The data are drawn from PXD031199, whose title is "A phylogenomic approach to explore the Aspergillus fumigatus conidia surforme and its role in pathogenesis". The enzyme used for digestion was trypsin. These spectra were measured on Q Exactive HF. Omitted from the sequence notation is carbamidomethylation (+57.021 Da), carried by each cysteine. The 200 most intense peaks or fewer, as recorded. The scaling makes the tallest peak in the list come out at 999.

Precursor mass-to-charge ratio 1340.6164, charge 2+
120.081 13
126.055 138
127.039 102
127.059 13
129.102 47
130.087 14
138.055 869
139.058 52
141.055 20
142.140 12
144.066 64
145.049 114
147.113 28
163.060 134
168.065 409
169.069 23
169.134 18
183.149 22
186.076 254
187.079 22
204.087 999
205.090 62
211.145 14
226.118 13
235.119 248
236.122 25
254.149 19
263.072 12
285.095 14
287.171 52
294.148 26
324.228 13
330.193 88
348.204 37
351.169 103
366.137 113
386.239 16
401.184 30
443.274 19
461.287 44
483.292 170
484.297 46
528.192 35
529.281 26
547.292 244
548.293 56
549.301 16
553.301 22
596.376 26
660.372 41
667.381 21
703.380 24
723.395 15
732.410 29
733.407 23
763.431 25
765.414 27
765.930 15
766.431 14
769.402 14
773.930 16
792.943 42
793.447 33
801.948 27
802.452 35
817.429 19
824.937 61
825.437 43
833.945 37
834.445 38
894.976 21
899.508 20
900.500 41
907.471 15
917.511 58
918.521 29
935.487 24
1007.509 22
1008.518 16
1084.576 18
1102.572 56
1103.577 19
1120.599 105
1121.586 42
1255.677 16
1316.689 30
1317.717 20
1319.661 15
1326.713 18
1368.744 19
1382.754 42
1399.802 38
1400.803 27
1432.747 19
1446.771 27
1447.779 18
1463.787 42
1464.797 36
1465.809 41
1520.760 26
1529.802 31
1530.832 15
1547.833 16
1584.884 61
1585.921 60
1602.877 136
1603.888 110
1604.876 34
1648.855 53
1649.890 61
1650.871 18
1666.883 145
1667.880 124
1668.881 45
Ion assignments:
ox HexNAc 204.087
ox HexNAc fragment 138.055
ox HexNAc-2H2O 168.065
ox HexNAc-H2O 186.076
b2+ 235.119
y5+ 547.292
y5-CH4SO+ 483.292
Y1+ 1666.883
Y1+ 13C 1667.880
ox HexHexNAc 366.137
y3+ 351.169
b3-H2O+ 330.193
ox HexNAc fragment 144.066
ox HexNAc 13C 205.090
b9+ 917.511
y5+ 13C 548.293
y3-CH4SO+ 287.171
ox HexNAc fragment 13C 139.058
y1-H2O+ 129.102
y5-CH4SO+ 13C 484.297
Y1+ 13C2 1668.881
b4+ 461.287
Y0+ 1463.787
y6+ 660.372
Y0+ 13C2 1465.809
b9-NH3+ 900.500
Y1++ 13C 834.445
Y1++ 833.945
b3+ 348.204
Y0+ 13C 1464.797
ox Hex2HexNAc 528.192
internal PVGM(ox) 401.184
Y0++ 732.410
b9+ 13C 918.521
y1+ 147.113
y2+ 294.148
y6-CH4SO+ 596.376
b2+ 13C 236.122
b7+ 703.380
Y2++ 935.487
ox HexNAc-2H2O 13C 169.069
ox HexNAc-H2O 13C 187.079
internal PI-CO 183.149
b13+ 1317.717
b9-H2O+ 899.508
internal PVG 254.149
b4-H2O+ 443.274
y5+ 13C2 549.301
y4-CH4SO+ 386.239
internal PI 211.145
y1-NH3+ 130.087
internal PIL 324.228
Putative peptide: HPILGN(HexNAc2Hex5)ATLPVGM(ox)K (prob. 90%)
Elemental formula: C111H186N20O53S | Matched intensity: 69% | Bond coverage: 9 of 13 | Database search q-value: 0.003 | Precursor neutral mass: 2679.218 Da